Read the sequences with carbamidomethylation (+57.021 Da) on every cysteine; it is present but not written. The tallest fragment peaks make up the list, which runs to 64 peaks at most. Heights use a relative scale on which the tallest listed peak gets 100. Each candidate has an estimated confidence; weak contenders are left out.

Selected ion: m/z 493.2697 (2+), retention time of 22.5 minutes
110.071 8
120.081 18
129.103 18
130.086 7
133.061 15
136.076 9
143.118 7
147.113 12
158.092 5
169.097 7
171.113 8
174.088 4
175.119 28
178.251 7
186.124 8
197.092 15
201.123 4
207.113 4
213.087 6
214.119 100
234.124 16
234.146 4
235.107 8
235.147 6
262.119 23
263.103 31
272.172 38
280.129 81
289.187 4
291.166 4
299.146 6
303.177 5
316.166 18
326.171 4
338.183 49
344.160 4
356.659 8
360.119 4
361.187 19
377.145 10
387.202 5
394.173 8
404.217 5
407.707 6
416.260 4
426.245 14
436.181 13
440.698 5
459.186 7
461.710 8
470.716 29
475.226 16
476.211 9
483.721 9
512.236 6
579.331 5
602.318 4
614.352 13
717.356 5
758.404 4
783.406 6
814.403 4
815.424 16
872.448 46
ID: IGGGSPIDAAK [90%]
Modified residues: none
Formula: C42H72N12O15
Residues the ladder does not order: G4-S5, P6-I7
Peaks accounted for: 129.103 y1-H2O | 130.086 y1-NH3 | 143.118 a2 | 147.113 y1 | 171.113 b2 | 201.123 y2-NH3 | 289.187 y3 | 404.217 y4 | 614.352 y6 | 758.404 y8 | 815.424 y9 | 872.448 y10

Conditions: Species of origin: Moorella thermoacetica ATCC 39073. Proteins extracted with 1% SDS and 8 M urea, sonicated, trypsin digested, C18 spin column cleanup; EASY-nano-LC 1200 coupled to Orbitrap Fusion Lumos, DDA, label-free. Sample conditions: strain: ATCC 39073. Proteolytic enzyme: trypsin. Tandem mass spectra were obtained on Orbitrap Fusion Lumos by means of HCD fragmentation.